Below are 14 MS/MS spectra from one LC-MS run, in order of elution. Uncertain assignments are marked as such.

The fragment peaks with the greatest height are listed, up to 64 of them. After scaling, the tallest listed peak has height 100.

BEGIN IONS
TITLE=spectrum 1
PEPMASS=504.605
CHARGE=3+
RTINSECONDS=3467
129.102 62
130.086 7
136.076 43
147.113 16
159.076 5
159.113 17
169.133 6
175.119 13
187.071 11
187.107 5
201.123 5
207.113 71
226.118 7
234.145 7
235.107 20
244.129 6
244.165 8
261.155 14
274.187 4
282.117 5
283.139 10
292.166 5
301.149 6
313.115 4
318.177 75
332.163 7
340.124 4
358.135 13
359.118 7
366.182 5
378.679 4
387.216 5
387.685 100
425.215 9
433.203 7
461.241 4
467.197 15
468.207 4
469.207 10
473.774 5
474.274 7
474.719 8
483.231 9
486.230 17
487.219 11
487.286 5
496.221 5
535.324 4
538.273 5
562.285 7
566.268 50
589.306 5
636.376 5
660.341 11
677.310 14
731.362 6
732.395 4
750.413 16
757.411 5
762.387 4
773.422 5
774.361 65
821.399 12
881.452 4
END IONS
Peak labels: {"y1-H2O+": 129.102, "b5+": 566.268, "imm Y": 136.076, "y6+": 750.413, "y1+": 147.113, "b4+": 467.197, "y2+": 244.165, "b6++": 332.163, "y1-NH3+": 130.086, "y5+": 636.376, "a5+": 538.273, "b2+": 282.117, "y8++": 473.774, "y4+": 535.324, "b7+": 762.387}
Putative peptide: (+57.02)-SHANVPVNTYKPK (45%); SH(+57.02)ANVPVNTYKPK (30%)
The doubt is over which residue is modified.

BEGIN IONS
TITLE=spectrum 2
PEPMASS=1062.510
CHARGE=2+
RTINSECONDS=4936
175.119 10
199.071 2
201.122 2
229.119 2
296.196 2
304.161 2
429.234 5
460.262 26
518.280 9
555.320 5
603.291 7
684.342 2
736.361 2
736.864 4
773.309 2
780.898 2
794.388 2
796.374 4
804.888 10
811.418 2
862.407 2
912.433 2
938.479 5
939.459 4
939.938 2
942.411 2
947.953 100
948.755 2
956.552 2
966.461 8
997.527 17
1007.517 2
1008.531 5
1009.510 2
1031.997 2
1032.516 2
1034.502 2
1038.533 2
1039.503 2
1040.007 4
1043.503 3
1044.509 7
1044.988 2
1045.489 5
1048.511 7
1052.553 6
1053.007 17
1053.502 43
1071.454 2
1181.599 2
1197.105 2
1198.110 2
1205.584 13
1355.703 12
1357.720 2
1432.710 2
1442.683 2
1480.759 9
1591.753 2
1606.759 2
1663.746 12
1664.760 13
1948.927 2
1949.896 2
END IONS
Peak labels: {"y17++": 947.953, "precursor-NH3++": 1053.502, "y3+": 460.262, "precursor-H2O++": 1053.007, "b16+ isotope": 1664.760, "b16+": 1663.746, "y14++": 804.888, "y1+": 175.119, "y8+": 1052.553, "y14-NH3++": 796.374, "y11++": 684.342, "b18+": 1948.927, "y6-NH3+": 794.388, "a2+": 201.122, "y9+": 1181.599, "b10+": 942.411, "b11+": 1071.454, "y16++": 912.433, "y14-NH3+": 1591.753, "b2+": 229.119, "y2+": 304.161, "y6+": 811.418}
Putative peptide: LDATNPSGGEEQIHVDRER at M+1 (99%)

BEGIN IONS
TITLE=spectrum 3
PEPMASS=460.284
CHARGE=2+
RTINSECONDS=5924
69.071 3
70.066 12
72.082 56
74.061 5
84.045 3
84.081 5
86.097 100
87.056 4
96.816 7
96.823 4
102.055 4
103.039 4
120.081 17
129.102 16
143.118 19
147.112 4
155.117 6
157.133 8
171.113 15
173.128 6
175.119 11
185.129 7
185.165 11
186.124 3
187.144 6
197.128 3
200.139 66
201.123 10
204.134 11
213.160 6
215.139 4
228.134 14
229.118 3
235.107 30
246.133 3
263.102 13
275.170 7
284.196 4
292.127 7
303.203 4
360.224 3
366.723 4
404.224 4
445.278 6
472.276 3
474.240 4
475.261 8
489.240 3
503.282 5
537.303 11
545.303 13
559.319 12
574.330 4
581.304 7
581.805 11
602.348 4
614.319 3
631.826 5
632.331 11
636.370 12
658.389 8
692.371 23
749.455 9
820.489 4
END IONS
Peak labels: {"imm L/I": 86.097, "imm V": 72.082, "a2+": 143.118, "y1-H2O+": 129.102, "b2+": 171.113, "internal AGV": 228.134, "y6+": 636.370, "y5+": 537.303, "y7+": 749.455, "internal YAG": 292.127, "imm K-NH3": 84.081, "y8+": 820.489, "y1+": 147.112, "y3+": 303.203, "b3+": 284.196}
Putative peptide: VAIVYAGVK (85%)

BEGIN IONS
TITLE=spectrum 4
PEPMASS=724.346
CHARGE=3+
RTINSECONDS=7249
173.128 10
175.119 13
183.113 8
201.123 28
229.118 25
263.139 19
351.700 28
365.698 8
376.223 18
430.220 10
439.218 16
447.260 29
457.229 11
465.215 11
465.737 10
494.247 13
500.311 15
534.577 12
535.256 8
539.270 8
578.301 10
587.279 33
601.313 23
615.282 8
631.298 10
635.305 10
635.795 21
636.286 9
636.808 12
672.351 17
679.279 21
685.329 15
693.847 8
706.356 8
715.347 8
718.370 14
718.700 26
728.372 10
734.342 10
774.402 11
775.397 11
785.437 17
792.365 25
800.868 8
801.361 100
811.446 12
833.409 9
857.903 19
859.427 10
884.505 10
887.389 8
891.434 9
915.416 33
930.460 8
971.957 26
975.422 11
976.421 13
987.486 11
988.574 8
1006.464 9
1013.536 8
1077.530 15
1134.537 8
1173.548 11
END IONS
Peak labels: {"y15++": 801.361, "y17++": 915.416, "a2+": 201.123, "y18++": 971.957, "b2+": 229.118, "y16++": 857.903, "b4-H2O+": 439.218, "y1+": 175.119, "b4+": 457.229, "y12++": 631.298}
Putative peptide: EVIDLPQDAAN(+0.98)RGEAESEAR (70%)

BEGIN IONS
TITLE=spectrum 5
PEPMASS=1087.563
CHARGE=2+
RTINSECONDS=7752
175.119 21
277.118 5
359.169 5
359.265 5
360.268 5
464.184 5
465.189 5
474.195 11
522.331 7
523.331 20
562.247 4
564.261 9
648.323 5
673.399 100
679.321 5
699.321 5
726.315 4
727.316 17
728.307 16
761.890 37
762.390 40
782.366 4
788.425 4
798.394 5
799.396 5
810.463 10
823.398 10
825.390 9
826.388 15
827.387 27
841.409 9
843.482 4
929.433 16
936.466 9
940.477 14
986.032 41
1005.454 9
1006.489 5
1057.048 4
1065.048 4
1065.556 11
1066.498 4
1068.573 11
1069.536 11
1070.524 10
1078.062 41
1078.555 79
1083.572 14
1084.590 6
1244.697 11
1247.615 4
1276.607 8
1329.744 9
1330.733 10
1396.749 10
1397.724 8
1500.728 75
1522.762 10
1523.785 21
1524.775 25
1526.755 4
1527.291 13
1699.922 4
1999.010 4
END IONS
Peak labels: {"y6+": 673.399, "precursor-NH3++": 1078.555, "b13+": 1500.728, "y17++": 986.032, "precursor-H2O++": 1078.062, "y1+": 175.119, "b8+": 929.433, "b4+": 474.195, "y11+": 1244.697, "b3+": 359.169, "y7+": 788.425, "y15+": 1699.922, "b18+": 1999.010}
Putative peptide: SDRDVNLESQLKDGQITVR at M+1 (80%)

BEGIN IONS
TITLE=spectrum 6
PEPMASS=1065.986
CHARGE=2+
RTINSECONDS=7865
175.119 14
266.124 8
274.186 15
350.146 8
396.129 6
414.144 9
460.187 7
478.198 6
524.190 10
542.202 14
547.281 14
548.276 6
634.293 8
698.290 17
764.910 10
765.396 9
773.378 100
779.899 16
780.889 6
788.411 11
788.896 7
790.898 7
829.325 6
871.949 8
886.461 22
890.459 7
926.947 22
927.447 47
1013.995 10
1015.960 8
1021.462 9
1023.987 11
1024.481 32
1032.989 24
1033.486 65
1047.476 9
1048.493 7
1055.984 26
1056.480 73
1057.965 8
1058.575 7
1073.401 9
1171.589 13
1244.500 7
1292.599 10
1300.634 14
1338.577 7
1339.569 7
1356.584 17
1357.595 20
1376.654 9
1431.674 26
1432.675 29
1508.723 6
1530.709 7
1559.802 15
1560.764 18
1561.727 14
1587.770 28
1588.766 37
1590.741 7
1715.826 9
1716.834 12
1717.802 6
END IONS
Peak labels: {"y7+": 773.378, "precursor-NH3++": 1056.480, "precursor-CH4SO++ isotope": 1033.486, "y17++ isotope": 927.447, "y15+ isotope": 1588.766, "y13+ isotope": 1432.675, "y15+": 1587.770, "precursor-H2O++": 1055.984, "y13+": 1431.674, "precursor-CH4SO++": 1032.989, "y8+": 886.461, "y17++": 926.947, "b12+ isotope": 1357.595, "b12+": 1356.584, "b6+": 698.290, "y2+": 274.186, "b4+": 542.202, "y12+": 1300.634, "y1+": 175.119, "y5+": 547.281, "y11+": 1171.589, "y16+ isotope": 1716.834, "b4-H2O+": 524.190, "b12-CH4SO+": 1292.599, "b3+": 414.144, "b9+": 1073.401, "y16+": 1715.826, "b3-CH4SO+": 350.146, "b6-CH4SO+": 634.293, "internal HQ": 266.124, "b12-NH3+": 1339.569, "b12-H2O+": 1338.577, "b7+": 829.325, "b3-H2O+": 396.129}
Putative peptide: EM(+15.99)HQGVMEDGLLPESGEVR at M+2 (99%)

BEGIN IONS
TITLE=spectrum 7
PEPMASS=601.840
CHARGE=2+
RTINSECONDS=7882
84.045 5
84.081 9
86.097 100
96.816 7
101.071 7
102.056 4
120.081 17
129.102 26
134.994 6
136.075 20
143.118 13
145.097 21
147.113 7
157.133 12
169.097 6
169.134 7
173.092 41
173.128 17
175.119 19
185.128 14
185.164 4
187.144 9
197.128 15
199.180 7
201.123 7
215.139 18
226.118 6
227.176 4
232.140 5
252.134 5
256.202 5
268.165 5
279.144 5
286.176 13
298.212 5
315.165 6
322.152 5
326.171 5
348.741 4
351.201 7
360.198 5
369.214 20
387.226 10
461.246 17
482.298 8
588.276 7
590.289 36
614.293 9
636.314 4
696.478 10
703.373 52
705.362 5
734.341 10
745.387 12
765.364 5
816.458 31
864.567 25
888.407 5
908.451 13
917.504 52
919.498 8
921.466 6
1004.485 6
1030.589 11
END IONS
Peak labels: {"imm L/I": 86.097, "y6+": 703.373, "y8+": 917.504, "b2+": 173.092, "y5+": 590.289, "y7+": 816.458, "a2+": 145.097, "b4-H2O+": 369.214, "y1+": 175.119, "internal IT": 215.139, "y4+": 461.246, "internal IT-H2O": 197.128, "internal AI": 185.128, "b3+": 286.176, "internal AI-CO": 157.133, "y9+": 1030.589, "b4+": 387.226, "internal IT-CO": 187.144, "b5-H2O+": 482.298, "imm Q": 101.071, "internal LL-CO": 199.180, "y3+": 360.198, "imm E-H2O": 84.045, "b3-H2O+": 268.165, "y2+": 232.140, "imm E": 102.056, "internal LL": 227.176}
Putative peptide: TAITLLETQGR (99%)

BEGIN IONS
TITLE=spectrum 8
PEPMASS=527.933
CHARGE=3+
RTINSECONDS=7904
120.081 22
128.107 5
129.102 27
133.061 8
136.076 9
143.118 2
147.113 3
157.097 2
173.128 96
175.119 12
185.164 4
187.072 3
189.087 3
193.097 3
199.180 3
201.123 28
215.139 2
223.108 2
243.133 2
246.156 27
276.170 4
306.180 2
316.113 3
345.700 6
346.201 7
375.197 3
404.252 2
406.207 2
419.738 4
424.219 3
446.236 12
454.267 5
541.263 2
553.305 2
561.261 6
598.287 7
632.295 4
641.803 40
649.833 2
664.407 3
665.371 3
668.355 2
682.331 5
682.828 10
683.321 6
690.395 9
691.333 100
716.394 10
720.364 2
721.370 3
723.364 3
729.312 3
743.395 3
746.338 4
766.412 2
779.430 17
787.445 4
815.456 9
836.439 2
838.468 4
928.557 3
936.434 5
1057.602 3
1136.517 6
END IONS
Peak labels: nothing assigned
Putative peptide: unidentified

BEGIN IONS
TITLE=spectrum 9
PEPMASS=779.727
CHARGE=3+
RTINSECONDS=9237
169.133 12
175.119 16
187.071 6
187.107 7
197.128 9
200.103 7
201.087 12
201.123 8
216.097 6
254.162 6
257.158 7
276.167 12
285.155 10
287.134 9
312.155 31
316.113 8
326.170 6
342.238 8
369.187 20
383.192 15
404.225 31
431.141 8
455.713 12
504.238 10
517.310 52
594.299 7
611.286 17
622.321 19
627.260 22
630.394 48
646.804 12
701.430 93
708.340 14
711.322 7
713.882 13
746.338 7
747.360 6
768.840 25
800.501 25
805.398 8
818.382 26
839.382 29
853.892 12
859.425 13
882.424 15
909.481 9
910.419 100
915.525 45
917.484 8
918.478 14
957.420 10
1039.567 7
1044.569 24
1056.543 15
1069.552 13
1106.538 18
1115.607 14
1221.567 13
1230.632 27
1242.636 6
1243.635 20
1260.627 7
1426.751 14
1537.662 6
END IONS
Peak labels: {"b9+": 910.419, "y6+": 701.430, "y4+": 517.310, "y5+": 630.394, "y8+": 915.525, "internal PVD": 312.155, "y3+": 404.225, "b8+": 839.382, "y11+": 1230.632, "b16++": 818.382, "y7+": 800.501, "b15++": 768.840, "y9+": 1044.569, "internal PVDAED": 627.260, "b3+": 369.187, "b11+": 1106.538, "b12++": 611.286, "y1+": 175.119, "internal APVD": 383.192, "a9+": 882.424, "y13+": 1426.751, "y10+": 1115.607, "b7+": 708.340, "b12+": 1221.567, "y13++": 713.882, "internal PV-CO": 169.133, "b17++": 853.892, "y2+": 276.167, "internal AE": 201.087, "b13++": 646.804, "b9++": 455.713, "b10++": 504.238, "internal PV": 197.128, "internal DAE": 316.113, "internal DAED": 431.141, "b5+": 594.299, "b14++": 711.322, "internal DA": 187.071, "b2+": 254.162}
Putative peptide: RPDPQGGMAPVDAEDVALIQTR at M+1 (99%)

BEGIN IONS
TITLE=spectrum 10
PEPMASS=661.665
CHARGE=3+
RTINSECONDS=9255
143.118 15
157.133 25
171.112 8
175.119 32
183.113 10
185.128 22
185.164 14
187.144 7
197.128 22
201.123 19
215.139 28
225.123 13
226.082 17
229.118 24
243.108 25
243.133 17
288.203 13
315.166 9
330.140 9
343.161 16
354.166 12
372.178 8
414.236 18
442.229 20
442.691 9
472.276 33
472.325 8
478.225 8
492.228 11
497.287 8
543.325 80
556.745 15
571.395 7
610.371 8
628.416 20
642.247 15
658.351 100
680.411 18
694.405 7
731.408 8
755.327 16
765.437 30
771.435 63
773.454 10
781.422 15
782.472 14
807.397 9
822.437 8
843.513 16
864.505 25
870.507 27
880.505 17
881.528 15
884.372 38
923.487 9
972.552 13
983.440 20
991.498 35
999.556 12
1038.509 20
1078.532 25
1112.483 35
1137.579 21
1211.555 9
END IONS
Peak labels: {"y6+": 658.351, "y5+": 543.325, "y7+": 771.435, "b7+": 884.372, "b9+": 1112.483, "precursor++": 991.498, "y1+": 175.119, "y8+": 870.507, "b8+": 983.440, "b6+": 755.327, "b9++": 556.745, "b5+": 642.247, "y9+": 999.556, "b8++": 492.228, "b10+": 1211.555, "b7++": 442.691}
Putative peptide: MNHC(+57.02)VLEVEVIDAPTVR at M+1 (99%)

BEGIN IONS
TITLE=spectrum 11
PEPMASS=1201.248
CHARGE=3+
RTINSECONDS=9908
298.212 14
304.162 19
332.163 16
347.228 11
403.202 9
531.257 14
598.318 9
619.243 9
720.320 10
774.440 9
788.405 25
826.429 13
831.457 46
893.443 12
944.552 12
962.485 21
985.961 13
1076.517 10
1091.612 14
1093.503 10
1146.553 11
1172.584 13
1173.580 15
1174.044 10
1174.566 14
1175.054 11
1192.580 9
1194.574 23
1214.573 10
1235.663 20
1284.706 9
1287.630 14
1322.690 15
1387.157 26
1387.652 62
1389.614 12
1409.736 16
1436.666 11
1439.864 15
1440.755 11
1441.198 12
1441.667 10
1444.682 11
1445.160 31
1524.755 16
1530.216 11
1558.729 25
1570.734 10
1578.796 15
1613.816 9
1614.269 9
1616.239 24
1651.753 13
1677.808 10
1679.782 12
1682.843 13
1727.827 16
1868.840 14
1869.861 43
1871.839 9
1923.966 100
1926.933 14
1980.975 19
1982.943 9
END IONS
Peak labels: {"y2+": 304.162, "y11+": 1173.580, "y24++": 1287.630, "y27++": 1441.198, "y33+++": 1146.553, "b23++": 1214.573, "b7+": 720.320, "y30++": 1570.734, "y31+++": 1076.517, "y14-NH3+": 1441.667, "y31++": 1614.269}
Putative peptide: YPLSSGDGHLEVATTRPETMLGDTAVAVN(+0.98)PTDER at M+1 (55%)

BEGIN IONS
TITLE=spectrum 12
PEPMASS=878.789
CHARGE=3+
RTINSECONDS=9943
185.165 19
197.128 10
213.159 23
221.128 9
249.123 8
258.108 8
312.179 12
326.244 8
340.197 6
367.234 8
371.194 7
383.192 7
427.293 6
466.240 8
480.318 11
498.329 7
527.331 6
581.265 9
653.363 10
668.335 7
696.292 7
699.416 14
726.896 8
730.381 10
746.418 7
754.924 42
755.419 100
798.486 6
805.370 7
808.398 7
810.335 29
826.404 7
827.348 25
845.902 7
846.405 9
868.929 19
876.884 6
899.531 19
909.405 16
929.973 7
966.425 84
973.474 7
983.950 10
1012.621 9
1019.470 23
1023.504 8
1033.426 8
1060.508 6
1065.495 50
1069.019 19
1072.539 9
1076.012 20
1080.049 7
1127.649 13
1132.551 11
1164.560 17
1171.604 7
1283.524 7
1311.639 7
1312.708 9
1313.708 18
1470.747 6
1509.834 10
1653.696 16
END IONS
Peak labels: {"y8+": 966.425, "y9+": 1065.495, "y6+": 810.335, "b2+": 213.159, "a2+": 185.165, "y20++": 1069.019, "y10+": 1164.560, "y7+": 909.405, "b5-H2O+": 480.318, "b14-H2O++": 653.363, "y4+": 581.265, "b15-H2O++": 726.896, "y3+": 466.240, "b3+": 326.244, "b5+": 498.329, "y5+": 696.292, "y11+": 1311.639, "b4+": 427.293, "y20-NH3++": 1060.508, "internal PGK(+57.02)": 340.197}
Putative peptide: VILTAPGK(+57.02)GDGVGTFVVGVNDDQYR (45%); VILTAPGKGD(+57.02)GVGTFVVGVNDDQYR (20%)
The doubt is over which residue is modified.

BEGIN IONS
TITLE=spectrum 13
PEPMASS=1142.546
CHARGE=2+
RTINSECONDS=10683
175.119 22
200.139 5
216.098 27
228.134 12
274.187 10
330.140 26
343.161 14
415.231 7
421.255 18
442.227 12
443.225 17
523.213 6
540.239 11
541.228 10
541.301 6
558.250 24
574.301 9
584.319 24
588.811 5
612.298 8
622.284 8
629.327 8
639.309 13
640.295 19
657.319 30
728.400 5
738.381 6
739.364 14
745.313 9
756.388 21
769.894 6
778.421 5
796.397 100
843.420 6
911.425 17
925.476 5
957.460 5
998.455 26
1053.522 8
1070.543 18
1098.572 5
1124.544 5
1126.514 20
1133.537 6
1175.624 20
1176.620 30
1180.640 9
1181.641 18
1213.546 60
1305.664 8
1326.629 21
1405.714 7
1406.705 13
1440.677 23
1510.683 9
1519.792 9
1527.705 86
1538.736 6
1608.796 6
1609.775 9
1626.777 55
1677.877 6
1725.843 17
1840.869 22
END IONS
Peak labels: {"y6+": 796.397, "y13+": 1527.705, "y10+": 1213.546, "y14+": 1626.777, "b6+": 657.319, "b2+": 216.098, "b3+": 330.140, "y8+": 998.455, "y4+": 584.319, "b5+": 558.250, "y12+": 1440.677, "y1+": 175.119, "y16+": 1840.869, "y11+": 1326.629, "b7+": 756.388, "y9+": 1126.514, "b6-NH3+": 640.295, "y3+": 421.255, "b10+": 1070.543, "y15+": 1725.843, "b4+": 443.225, "y7+": 911.425, "internal NLD": 343.161, "b7-NH3+": 739.364, "b6-H2O+": 639.309, "internal NL": 228.134, "internal NLDV": 442.227, "b5-H2O+": 540.239, "y2+": 274.187, "b5-NH3+": 541.228, "y13-NH3+": 1510.683, "b10-NH3+": 1053.522, "internal PDYFV": 622.284, "a6+": 629.327, "a4+": 415.231, "b7-H2O+": 738.381, "precursor-NH3++": 1133.537, "b8+": 843.420, "internal NL-CO": 200.139, "b9+": 957.460}
Putative peptide: SQNLDVVSNLSQSDPDYFVR at M+1 (99%)

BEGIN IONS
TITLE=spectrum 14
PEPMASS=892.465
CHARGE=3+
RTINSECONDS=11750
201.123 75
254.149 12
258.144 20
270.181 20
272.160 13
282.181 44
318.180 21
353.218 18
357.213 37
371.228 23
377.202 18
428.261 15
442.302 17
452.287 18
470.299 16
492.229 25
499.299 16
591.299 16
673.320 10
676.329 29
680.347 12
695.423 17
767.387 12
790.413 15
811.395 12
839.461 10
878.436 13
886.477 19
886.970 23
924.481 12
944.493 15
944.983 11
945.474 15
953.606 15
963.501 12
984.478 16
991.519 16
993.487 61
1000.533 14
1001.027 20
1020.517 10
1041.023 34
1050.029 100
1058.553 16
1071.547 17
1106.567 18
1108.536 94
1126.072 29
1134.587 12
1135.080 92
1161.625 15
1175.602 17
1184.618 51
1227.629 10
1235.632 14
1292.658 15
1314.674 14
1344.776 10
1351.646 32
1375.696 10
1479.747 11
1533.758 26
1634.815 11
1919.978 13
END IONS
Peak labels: nothing assigned
Putative peptide: not identified

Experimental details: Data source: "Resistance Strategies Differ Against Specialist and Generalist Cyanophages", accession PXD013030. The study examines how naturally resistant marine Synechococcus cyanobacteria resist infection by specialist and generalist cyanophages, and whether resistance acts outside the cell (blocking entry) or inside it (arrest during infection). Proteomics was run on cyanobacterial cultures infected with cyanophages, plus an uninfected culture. Experimental condition: organism: Synechococcus; treatment: uninfected. The sample was digested using trypsin. Fragment spectra were generated by HCD and measured on Q Exactive.